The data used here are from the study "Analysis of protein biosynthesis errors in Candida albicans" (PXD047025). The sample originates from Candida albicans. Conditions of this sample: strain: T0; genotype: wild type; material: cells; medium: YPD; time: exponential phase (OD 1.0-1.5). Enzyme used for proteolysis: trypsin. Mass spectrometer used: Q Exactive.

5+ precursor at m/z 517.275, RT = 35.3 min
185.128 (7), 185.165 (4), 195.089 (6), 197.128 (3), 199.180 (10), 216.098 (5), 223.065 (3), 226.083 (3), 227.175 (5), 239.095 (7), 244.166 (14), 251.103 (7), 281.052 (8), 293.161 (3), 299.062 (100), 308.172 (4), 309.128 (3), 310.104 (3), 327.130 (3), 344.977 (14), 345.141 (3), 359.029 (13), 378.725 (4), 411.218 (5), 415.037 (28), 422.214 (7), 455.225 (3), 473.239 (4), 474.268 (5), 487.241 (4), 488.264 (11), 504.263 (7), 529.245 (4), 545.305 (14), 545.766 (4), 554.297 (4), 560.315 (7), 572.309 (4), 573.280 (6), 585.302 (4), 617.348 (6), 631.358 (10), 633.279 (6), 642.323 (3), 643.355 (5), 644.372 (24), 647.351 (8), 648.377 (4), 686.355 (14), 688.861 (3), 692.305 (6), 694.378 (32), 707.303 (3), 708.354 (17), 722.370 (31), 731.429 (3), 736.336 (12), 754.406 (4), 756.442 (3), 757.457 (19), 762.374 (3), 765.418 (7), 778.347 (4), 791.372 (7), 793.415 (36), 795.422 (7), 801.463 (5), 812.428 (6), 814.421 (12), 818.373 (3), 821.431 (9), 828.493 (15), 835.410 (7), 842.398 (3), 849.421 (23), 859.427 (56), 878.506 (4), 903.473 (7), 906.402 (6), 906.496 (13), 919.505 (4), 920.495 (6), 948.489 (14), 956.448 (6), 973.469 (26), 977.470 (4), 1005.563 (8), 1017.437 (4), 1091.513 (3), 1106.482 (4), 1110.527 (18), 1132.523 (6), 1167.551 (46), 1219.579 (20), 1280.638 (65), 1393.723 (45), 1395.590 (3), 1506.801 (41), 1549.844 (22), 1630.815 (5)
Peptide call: GALGRTSGNYVIIIGHNPDENKTR
Assignment confidence: confident, 99%
Modifications: none
Explained intensity: 31%
Cleavages seen: 12 of 23
Source protein: Large ribosomal subunit protein uL2 (RPL2, A0A1D8PF08)
Position in protein: 124-147
Organism: Candida albicans
Order not shown by the fragments: G1-S7, G8-N9, E20-R24
Peaks accounted for:
ion	m/z
internal IGH	308.172
internal NPD	327.130
internal IGHN	422.214
internal ENKT	473.239
y8++	487.241
b7	643.355
y5	647.351
y6	762.374
b9	814.421
y7-NH3	842.398
y7	859.427
y8-NH3	956.448
y8	973.469
b10	977.470
y9	1110.527
y10	1167.551
y11	1280.638
y12	1393.723
y13	1506.801
Another precursor seems to contribute: DYLHYVPK/2 at m/z 517.77, with y2 244.166, b4 529.245, b5 692.305, y6 756.442, b6 791.372, y7 919.505